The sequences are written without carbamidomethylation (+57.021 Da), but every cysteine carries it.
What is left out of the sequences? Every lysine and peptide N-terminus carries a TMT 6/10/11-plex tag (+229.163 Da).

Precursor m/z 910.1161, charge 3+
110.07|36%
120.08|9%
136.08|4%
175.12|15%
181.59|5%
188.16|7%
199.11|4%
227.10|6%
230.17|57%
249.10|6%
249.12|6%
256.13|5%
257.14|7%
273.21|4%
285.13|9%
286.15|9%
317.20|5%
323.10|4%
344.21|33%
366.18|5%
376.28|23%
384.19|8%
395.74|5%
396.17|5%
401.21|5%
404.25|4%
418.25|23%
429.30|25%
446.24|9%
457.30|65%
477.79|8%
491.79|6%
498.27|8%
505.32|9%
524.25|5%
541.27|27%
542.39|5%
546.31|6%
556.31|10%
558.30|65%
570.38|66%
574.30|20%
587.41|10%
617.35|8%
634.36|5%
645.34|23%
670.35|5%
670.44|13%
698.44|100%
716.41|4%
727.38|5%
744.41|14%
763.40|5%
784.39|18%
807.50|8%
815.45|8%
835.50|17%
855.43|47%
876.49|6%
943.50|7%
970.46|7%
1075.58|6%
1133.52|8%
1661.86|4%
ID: NIIQHFENNQQYDAPEPGTQR
Match confidence: 99%
Other possibilities: nothing close
Modifications: only the fixed ones
Molecular formula: C115[13C]4H179N34[15N]O39
Calculated mass: 2727.3204 Da
Precursor error: +2.2 ppm
Explained intensity: 74%
Bond coverage: 14 of 20
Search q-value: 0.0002
Measured neutral mass: 2727.326 Da
Order not fixed by the main ion series: P15-E16, P17-Q20
Peak identities:
175.12: y1
558.30: y5
784.39: y7
855.43: y8
970.46: y9
1133.52: y10
344.21: b1
457.30: b2
570.38: b3
698.44: b4
835.50: b5
418.25: b5++
491.79: b6++
556.31: b7++
670.35: b9++
286.15: y2-NH3
541.27: y5-NH3
384.19: y7-NH3++
429.30: a2
542.39: a3
670.44: a4
807.50: a5
199.11: internal PE-CO
227.10: internal PE
256.13: internal PGT
257.14: internal HF-CO
285.13: internal HF
110.07: immonium H
120.08: immonium F
136.08: immonium Y
230.17: cleaved tag

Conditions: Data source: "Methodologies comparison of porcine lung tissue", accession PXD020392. Sample: Sus scrofa domesticus. Proteins were cut into peptides with trypsin. Which instrument and fragmentation? Orbitrap Fusion Lumos and HCD.